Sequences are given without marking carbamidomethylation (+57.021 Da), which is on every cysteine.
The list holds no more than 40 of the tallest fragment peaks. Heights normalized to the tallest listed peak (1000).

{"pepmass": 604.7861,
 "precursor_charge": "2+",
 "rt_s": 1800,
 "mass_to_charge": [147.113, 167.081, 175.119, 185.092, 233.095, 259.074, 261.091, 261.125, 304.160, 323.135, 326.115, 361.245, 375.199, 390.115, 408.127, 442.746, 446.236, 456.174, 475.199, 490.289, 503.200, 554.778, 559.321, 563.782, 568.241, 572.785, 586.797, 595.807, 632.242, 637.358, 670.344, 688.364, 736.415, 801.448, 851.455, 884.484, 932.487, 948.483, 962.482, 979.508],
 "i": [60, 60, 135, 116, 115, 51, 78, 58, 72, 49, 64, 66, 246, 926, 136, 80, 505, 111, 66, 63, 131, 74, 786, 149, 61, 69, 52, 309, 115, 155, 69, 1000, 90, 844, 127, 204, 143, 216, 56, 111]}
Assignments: 175.119 is y1 +R, 304.160 is y2 +E, 375.199 is y3 +A, 446.236 is y4 +A, 559.321 is y5 +L, 688.364 is y6 +E, 801.448 is y7 +L, 948.483 is y8 +M[+15.9949], 261.091 is b2 +EM, 408.127 is b3 +M[+15.9949], 884.484 is y8-CH4SO, 390.115 is b3-H2O, 503.200 is b4-H2O, 632.242 is b5-H2O, 233.095 is a2, 572.785 is precursor-CH4SO++, 261.125 is M[+15.9949]L internal
Top hit: EMM[+15.9949]LELAAER (likely); or EM[+15.9949]MLELAAER (unlikely)
Protein match: L-cysteine:1D-myo-inositol 2-amino-2-deoxy-alpha-D-glucopyranoside ligase (mshC, A0A0D8FY50)
Residues: 157-166

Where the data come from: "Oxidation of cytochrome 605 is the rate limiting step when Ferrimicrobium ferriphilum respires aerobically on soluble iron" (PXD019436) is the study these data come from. The sample originates from Ferrimicrobium acidiphilum DSM 19497. Cells lysed in 1% SDS with sonication, reduced with TCEP, alkylated with iodoacetamide, chloroform-methanol precipitated, trypsin digested, SepPak cleaned, basic reverse phase fractionated into 12 fractions; nano C18 LC on Orbitrap Fusion, DDA HCD. Sample details: strain: DSM 19497; material: cells. Protease used: trypsin. Acquisition: HCD on Orbitrap Fusion.